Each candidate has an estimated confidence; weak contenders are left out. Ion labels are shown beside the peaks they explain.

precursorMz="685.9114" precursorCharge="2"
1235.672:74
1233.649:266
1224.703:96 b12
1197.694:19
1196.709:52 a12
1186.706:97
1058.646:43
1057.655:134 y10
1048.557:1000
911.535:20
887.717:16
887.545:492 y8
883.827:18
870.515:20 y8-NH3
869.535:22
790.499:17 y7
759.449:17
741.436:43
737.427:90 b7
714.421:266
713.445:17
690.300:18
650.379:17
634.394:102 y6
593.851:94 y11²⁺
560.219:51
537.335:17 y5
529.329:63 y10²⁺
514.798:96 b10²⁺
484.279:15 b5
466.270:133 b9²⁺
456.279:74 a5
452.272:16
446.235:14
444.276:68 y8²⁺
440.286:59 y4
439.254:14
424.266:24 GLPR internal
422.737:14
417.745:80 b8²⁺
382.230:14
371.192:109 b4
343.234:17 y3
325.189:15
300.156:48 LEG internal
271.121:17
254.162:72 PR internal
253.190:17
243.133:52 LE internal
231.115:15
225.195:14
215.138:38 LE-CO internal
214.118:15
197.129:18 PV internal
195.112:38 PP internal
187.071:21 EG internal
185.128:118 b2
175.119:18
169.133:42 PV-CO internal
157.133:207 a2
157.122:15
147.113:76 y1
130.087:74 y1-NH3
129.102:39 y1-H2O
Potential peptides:
  ALEGLPRPPPPVK | 99%
Mods: none; Calculated mass: 1369.8082 Da; Explained intensity: 55%; Source protein: Xaa-Arg dipeptidase (PM20D2, Q8IYS1); Organism: Homo sapiens; Precursor neutral mass: 1369.808 Da; Order not fixed by the main ion series: A1-L2, P11-V12

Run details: Sample organism: Homo sapiens. Fragmented using HCD.